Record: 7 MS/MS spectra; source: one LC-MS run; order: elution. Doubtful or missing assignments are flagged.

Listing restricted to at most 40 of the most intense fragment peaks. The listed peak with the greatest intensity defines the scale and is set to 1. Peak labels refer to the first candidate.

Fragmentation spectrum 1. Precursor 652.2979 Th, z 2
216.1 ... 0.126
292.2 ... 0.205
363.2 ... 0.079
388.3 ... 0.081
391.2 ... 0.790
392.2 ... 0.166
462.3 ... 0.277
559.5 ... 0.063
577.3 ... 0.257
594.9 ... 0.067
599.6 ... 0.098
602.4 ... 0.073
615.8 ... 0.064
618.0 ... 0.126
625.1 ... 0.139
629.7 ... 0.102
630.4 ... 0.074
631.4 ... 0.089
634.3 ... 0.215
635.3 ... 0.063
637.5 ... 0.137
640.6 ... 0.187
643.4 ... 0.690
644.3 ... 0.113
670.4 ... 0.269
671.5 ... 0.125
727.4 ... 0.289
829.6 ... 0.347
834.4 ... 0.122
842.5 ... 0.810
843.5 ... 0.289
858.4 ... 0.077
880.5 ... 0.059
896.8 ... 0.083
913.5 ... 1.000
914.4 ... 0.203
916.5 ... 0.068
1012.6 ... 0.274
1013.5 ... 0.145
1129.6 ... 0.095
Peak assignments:
ion	m/z
y3 +VNR	388.3
y6 +PGQ	670.4
y7 +G	727.4
y8 +N(+0.98)	842.5
y9 +A	913.5
y10 +V	1012.6
b2 +C(+57.02)M	292.2
b3 +V	391.2
b4 +A	462.3
b5 +N(+0.98)	577.3
b6 +G	634.3
b9 +PGQ	916.5
b11 +VN	1129.6
a3	363.2
precursor-H2O++	643.4
b3 isotope	392.2
b6 isotope	635.3
y6 isotope	671.5
y8 isotope	843.5
y9 isotope	914.4
y10 isotope	1013.5
Plausible peptides:
* C(+57.02)MVAN(+0.98)GPGQVNR (prob. 0.99)
Bond coverage: 7 of 11
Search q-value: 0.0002

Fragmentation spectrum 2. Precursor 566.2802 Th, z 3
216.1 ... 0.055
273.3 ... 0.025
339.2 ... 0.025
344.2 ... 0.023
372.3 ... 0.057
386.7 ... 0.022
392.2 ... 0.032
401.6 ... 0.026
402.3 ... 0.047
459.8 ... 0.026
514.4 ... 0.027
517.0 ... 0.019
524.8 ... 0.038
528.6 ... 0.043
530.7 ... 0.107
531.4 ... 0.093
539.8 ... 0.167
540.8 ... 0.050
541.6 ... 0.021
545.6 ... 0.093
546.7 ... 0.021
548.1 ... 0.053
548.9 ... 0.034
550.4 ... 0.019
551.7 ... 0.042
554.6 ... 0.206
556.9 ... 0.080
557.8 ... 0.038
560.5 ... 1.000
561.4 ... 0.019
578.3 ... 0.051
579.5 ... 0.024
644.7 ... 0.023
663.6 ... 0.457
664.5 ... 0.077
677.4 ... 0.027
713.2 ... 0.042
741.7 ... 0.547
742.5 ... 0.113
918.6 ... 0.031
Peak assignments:
ion	m/z
y3 +GC(+57.02)R	392.2
y4 +W	578.3
y5 +V	677.4
y5++	339.2
y11++	663.6
y13++ +GV	741.7
b2 +NT	216.1
b3 +G	273.3
b4 +V	372.3
Plausible peptides:
* NTGVPVHN(+0.98)SIVWGC(+57.02)R (prob. 0.80)

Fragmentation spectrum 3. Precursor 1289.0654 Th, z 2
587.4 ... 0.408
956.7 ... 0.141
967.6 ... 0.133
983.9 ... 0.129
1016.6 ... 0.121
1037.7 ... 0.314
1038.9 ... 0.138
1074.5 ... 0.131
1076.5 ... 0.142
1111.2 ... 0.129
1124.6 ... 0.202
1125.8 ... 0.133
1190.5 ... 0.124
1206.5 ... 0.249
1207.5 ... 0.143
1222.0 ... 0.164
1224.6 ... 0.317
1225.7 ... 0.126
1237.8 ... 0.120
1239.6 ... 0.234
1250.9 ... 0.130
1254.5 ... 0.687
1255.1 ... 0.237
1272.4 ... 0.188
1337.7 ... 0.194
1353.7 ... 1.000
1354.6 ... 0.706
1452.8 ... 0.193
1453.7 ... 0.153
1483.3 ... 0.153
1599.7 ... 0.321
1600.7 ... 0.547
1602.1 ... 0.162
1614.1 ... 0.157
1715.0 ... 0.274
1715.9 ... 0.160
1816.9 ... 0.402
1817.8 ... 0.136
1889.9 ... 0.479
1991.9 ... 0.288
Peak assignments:
ion	m/z
y5	587.4
y9	1037.7
y10 +S	1124.6
y11 +N(+0.98)	1239.6
y12 +N	1353.7
y13 +V	1452.8
y14 +F	1599.7
y15 +D	1715.0
b11	1224.6
b13 +NN(+0.98)	1453.7
b17	1889.9
y10 isotope	1125.8
b11 isotope	1225.7
y12 isotope	1354.6
y15 isotope	1715.9
Plausible peptides:
* LMDTSDVTDFVNN(+0.98)SAYDTPDLDK (prob. 0.85)
Bond coverage: 9 of 22
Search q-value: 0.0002

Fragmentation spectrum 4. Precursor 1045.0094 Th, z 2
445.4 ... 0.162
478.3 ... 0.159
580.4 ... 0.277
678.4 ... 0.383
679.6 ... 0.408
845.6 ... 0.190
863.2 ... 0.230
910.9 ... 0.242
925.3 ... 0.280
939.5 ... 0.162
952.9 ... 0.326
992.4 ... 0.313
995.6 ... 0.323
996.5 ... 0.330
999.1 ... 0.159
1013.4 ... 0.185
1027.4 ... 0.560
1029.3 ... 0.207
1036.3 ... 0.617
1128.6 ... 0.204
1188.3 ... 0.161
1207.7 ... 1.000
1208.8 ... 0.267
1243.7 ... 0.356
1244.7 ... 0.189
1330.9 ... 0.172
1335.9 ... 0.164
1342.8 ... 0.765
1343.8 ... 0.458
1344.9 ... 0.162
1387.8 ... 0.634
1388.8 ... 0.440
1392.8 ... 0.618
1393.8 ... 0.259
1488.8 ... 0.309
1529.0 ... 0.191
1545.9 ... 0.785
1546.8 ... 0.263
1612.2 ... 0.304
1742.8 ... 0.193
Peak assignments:
ion	m/z
y4	478.3
y6 +SI	678.4
y10	1128.6
y11 +N(+0.98)	1243.7
y12 +S	1330.9
y13 +G	1387.8
y14 +T	1488.8
y15 +G	1545.9
y19++	995.6
b17	1742.8
a4	445.4
precursor-H2O++	1036.3
y11 isotope	1244.7
y13 isotope	1388.8
y15 isotope	1546.8
Plausible peptides:
* VPYIAGTGSN(+0.98)DTAYSIMLSK (prob. 0.98)
Bond coverage: 10 of 19
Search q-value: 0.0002

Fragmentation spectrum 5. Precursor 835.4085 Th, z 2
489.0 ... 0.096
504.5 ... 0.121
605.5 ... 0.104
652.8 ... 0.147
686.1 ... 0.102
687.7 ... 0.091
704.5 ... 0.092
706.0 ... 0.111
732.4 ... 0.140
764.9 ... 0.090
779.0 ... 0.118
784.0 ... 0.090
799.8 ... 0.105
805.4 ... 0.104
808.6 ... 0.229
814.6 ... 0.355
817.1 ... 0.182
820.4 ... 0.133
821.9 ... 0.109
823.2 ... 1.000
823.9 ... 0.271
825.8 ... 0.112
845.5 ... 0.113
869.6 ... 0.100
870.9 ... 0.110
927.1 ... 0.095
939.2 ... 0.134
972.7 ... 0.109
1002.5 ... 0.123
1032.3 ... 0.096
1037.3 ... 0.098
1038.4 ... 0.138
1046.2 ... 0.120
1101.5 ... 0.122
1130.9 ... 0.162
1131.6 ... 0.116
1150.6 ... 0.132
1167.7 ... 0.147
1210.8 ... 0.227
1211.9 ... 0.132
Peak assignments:
ion	m/z
y5	605.5
y9	1038.4
y10 +E	1167.7
b7	845.5
y10-NH3	1150.6
Plausible peptides:
* M(+15.99)EIIEVNGYVETEK (prob. 0.15)
* FIQ(+0.98)MFGDVVQEIDK (prob. 0.10)
* FIQMFGDVVQ(+0.98)EIDK (prob. 0.05)

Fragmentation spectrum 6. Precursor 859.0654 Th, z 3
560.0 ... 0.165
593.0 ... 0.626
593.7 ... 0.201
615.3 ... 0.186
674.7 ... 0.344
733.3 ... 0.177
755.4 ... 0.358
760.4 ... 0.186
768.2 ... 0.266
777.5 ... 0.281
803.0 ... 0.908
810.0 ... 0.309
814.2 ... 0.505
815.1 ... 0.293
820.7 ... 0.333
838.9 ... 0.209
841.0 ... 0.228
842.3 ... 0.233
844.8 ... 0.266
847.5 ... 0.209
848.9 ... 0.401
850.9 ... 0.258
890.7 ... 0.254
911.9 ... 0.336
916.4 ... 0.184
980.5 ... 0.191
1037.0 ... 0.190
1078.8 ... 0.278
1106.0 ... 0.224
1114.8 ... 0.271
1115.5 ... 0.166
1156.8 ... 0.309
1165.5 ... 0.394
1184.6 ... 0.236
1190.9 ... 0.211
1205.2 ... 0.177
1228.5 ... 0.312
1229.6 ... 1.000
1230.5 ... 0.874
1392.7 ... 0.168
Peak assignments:
ion	m/z
y6	755.4
y10	1228.5
b10	1184.6
b10++	593.0
b11++ +Y	674.7
b13++ +PC(+57.02)	803.0
b18++	1114.8
b19++ +T	1165.5
b20++ +Q(+0.98)	1229.6
b18-NH3++ or b18-H2O++	1106.0
Plausible peptides:
* LDDELKELLDYPC(+57.02)DTPYFTQ(+0.98)V (prob. 0.70)

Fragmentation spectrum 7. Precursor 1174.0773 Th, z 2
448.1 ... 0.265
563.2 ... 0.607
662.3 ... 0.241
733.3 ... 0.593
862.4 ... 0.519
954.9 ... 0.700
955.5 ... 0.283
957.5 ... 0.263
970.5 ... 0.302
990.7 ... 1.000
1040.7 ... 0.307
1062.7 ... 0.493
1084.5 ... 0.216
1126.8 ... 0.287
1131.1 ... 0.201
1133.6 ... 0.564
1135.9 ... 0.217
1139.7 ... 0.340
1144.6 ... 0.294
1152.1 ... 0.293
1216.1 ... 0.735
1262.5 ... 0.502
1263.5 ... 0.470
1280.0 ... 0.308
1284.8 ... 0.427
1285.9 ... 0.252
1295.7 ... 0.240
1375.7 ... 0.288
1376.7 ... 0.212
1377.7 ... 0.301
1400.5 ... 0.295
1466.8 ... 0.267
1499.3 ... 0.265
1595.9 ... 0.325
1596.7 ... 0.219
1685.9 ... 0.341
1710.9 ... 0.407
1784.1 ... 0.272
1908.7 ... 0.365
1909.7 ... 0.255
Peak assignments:
ion	m/z
y4	448.1
y5 +D	563.2
y6 +V	662.3
y7 +A	733.3
y8 +E	862.4
y10 +SL	1062.7
y11 +A	1133.6
y12 +E	1262.5
y13 +L	1375.7
b10	1084.5
b12 +EA	1284.8
b17	1784.1
y9-H2O	957.5
b14-H2O	1466.8
y12 isotope	1263.5
b12 isotope	1285.9
y13 isotope	1376.7
Plausible peptides:
* ALTAEEWAVLEASLEAVDADSR isolated at M+1 (prob. 0.90)
Bond coverage: 9 of 21
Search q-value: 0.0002

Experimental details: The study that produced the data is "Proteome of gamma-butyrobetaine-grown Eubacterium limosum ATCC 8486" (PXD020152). Organism of origin: Eubacterium limosum. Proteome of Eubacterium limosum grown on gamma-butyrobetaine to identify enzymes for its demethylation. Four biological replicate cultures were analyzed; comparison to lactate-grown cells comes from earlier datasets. Cells lysed (RIPA, urea/thiourea), TCA precipitated, reduced, alkylated, trypsin digested; online 2D LC (high-pH C18 in 8 fractions, then low-pH C18) on Orbitrap Fusion, data-dependent MS/MS. The sample: strain: ATCC 8486; genome: CP019962.1; material: cells; treatment: gamma-butyrobetaine as growth substrate; dose: 50 mM; medium: defined anaerobic low salt medium. The peptides come from proteins digested with trypsin. Measurements were performed with Orbitrap Fusion as the instrument. Fragment m/z values are accurate only to about 0.5.